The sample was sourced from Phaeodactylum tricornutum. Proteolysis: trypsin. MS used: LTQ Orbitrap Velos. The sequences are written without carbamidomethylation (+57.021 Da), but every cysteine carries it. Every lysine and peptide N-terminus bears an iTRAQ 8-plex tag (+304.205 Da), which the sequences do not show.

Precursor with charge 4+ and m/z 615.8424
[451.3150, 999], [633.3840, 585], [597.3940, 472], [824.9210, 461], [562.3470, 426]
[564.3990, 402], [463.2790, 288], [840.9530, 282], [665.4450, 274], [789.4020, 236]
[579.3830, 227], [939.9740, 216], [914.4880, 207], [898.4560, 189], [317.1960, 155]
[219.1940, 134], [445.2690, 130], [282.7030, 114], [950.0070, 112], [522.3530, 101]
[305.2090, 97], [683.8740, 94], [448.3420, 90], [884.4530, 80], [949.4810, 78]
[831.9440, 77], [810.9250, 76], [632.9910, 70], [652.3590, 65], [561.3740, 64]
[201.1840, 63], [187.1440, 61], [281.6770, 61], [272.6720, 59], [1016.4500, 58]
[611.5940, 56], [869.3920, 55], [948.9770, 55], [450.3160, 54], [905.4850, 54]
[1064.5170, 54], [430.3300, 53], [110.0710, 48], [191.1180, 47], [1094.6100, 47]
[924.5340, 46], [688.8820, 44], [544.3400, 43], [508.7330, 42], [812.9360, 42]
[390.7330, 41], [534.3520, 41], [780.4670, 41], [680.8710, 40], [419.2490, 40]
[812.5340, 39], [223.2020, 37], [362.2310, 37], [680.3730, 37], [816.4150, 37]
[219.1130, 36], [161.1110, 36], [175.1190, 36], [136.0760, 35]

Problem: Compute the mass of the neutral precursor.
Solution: 2459.340 Da. Working: subtract the proton mass 1.00728 from the m/z, then multiply by 4.

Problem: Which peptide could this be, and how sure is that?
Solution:
- GTVAFGSGLHQW(+31.99)AFTLK [90%]

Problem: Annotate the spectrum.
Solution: 451.3150: y1, 633.3840: b4, 824.9210: b13 2+, 562.3470: b3, 564.3990: y2, 463.2790: b2, 840.9530: y12 2+, 665.4450: y3, 789.4020: b12 2+, 939.9740: b15-H2O 2+, 914.4880: y13 2+, 898.4560: b14 2+, 445.2690: b2-H2O, 282.7030: y2 2+, 950.0070: y14 2+, 305.2090: cleaved tag, 683.8740: y8 2+, 949.4810: b15 2+ M+1, 831.9440: y12-H2O 2+, 611.5940: parent-NH3 4+, 948.9770: b15 2+, 905.4850: y13-H2O 2+, 110.0710: Imm-H, 191.1180: internal-AF-CO, 1094.6100: b9, 544.3400: b3-H2O, 534.3520: a3, 680.8710: b11 2+ M+1, 362.2310: b1, 680.3730: b11 2+, 816.4150: b13-NH3 2+, 219.1130: internal-AF

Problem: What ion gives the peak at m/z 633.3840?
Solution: m/z 633.3840 is labelled b4, which refers to the first 4 residues (GTVA), charge 1+.